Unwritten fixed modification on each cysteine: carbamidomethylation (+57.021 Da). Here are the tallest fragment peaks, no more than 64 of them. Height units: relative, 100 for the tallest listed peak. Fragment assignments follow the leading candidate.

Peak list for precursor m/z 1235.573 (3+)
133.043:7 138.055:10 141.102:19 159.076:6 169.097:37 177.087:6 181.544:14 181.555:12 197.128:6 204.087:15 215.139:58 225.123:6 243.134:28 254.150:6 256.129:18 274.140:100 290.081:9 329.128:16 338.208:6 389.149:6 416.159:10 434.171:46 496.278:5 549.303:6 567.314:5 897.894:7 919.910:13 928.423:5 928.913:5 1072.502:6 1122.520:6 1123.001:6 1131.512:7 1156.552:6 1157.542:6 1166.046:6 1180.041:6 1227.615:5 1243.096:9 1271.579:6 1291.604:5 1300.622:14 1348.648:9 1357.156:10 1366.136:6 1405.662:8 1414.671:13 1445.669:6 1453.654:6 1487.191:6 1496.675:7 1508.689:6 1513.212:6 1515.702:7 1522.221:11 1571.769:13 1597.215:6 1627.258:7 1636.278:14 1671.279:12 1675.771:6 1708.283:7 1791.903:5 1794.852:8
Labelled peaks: 177.087: y2, 274.140: y3, 434.171: y4, 1496.675: y28++, 243.134: b2, 1794.852: b17, 1072.502: b20++, 1243.096: b23++, 1300.622: b24++, 1357.156: b25++, 1414.671: b26++, 1522.221: b29++, 1571.769: b30++, 1636.278: b31++, 159.076: y2-H2O, 256.129: y3-H2O, 416.159: y4-H2O, 1122.520: y21-NH3++, 225.123: b2-H2O, 338.208: b3-H2O, 496.278: b5-H2O, 567.314: b6-H2O, 1291.604: b24-H2O++, 1348.648: b25-NH3++, 1405.662: b26-H2O++, 1513.212: b29-H2O++, 1627.258: b31-H2O++, 215.139: a2, 141.102: internal PA-CO, 169.097: internal PA, 290.081: internal EC, 329.128: internal CPA, 389.149: internal VEC, 133.043: imm C(cam)
Proposed sequence: EILGTAQSVGCNVDGRHPHDIIDDIN[Deamidated]SGAVECPAS [highly likely]
Chemical formula: C152H242N46O58S2; Calculated mass: 3703.6843 Da; Share of listed intensity explained: 71%; Bond coverage: 13 of 34; Protein: Large ribosomal subunit protein uL11 (RPL12, P30050); Residues: 131-165; Species: Homo sapiens; Precursor neutral mass: 3703.697 Da

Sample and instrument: The study's record names Escherichia coli and Homo sapiens. The peptides come from proteins digested with trypsin. Instrument: Orbitrap Eclipse, HCD.